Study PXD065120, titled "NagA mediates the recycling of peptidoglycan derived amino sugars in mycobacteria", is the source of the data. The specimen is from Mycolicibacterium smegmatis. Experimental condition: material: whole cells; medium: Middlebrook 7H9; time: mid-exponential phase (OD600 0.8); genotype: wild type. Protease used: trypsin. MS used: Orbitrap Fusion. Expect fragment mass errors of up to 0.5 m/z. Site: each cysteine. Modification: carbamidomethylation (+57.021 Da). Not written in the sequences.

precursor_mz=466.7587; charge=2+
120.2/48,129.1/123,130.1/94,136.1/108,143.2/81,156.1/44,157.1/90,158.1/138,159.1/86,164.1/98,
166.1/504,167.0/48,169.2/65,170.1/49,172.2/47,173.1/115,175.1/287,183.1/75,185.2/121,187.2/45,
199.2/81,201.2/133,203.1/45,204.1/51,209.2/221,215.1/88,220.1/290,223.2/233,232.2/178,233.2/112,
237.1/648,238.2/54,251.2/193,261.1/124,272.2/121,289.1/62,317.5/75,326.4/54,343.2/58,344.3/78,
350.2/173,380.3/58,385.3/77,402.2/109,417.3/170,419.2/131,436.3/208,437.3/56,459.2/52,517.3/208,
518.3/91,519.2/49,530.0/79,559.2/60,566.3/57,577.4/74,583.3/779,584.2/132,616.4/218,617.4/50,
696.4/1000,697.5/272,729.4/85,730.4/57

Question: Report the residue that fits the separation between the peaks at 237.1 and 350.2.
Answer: Gap: 113.1 | Match: leucine or isoleucine (L/I) | Residue mass: 113.1

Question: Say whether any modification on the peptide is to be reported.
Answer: None.

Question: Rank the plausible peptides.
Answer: VHLFFGGR [99%]

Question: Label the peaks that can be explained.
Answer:
immonium F 120.2
y1-H2O 157.1
y1-NH3 158.1
y1 175.1
a2 209.2
y2-NH3 215.1
y2 232.2
b2 237.1
y3-NH3 272.2
y3 289.1
b3 350.2
y7++ 417.3
y4-NH3 419.2
y4 436.3
y4 isotope 437.3
y5-NH3 566.3
y5 583.3
y5 isotope 584.2
a5 616.4
y6 696.4
y6 isotope 697.5

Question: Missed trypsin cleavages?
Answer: No missed cleavages.

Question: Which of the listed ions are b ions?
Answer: b2 and b3.